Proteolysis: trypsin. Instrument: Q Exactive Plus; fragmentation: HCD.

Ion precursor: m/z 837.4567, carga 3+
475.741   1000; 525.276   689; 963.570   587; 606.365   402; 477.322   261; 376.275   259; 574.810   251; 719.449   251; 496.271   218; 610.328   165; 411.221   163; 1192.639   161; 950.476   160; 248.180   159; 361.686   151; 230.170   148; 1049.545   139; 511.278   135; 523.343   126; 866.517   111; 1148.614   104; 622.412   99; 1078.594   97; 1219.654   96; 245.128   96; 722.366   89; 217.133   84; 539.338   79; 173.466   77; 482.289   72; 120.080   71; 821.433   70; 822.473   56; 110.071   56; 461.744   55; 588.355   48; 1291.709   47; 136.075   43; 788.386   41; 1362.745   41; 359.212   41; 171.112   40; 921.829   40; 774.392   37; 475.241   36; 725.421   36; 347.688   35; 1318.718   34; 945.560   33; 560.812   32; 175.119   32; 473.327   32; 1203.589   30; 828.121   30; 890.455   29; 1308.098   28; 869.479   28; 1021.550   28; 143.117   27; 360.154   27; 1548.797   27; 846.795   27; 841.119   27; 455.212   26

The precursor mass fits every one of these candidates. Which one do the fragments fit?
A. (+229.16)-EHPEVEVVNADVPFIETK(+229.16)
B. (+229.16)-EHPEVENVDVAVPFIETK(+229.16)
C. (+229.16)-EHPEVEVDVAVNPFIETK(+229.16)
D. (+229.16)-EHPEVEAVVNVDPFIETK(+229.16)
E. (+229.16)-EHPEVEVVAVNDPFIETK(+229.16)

E

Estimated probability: 0.99
Matched peaks: 376.275 y1, 477.322 y2, 606.365 y3, 719.449 y4, 866.517 y5, 963.570 y6, 482.289 y6^2, 1078.594 y7, 1192.639 y8, 1291.709 y9, 1362.745 y10, 359.212 b1, 496.271 b2, 722.366 b4, 361.686 b4^2, 821.433 b5, 411.221 b5^2, 950.476 b6, 475.741 b6^2, 1049.545 b7, 525.276 b7^2, 1148.614 b8, 574.810 b8^2, 1219.654 b9, 610.328 b9^2, 1318.718 b10, 774.392 b12^2, 588.355 y3-H2O, 945.560 y6-H2O, 1021.550 a7, 143.117 internal VA-CO, 171.112 internal VA, 217.133 internal PF-CO, 245.128 internal PF, 360.154 internal DPF, 455.212 internal PEVE, 110.071 imm H, 120.080 imm F, 230.170 intact tag